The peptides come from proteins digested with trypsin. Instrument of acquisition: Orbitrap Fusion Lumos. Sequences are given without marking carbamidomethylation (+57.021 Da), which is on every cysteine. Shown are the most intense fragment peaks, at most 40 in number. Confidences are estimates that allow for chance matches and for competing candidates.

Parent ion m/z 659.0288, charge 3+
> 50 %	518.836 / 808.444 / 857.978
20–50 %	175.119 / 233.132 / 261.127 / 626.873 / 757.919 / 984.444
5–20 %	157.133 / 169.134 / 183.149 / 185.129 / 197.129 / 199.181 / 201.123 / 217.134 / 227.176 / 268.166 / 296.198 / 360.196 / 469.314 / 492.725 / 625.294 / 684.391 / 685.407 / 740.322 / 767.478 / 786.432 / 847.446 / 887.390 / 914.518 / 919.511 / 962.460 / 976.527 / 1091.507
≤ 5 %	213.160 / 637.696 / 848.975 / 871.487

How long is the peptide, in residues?
17 residues long.

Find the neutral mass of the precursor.
1974.065 Da = 3 × (m/z − 1.00728).

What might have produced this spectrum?
- M[Oxidation]LVTFDTDLRPLPVSVR (very high)

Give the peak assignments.
y1 (175.119); y7 (767.478); y9^2+ (518.836); y11^2+ (626.873); y12^2+ (684.391); y13^2+ (757.919); y14^2+ (808.444); y15^2+ (857.978); y16^2+ (914.518); b2 (261.127); b3 (360.196); y15-18^2+ (848.975); b2-64 (197.129); b3-64 (296.198); a2 (233.132); parent-64^3+ (637.696); int(VT) (201.123); int(LV) (213.160)

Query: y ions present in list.
y1, y7, y9, y11, y12, y13, y14, y15 and y16.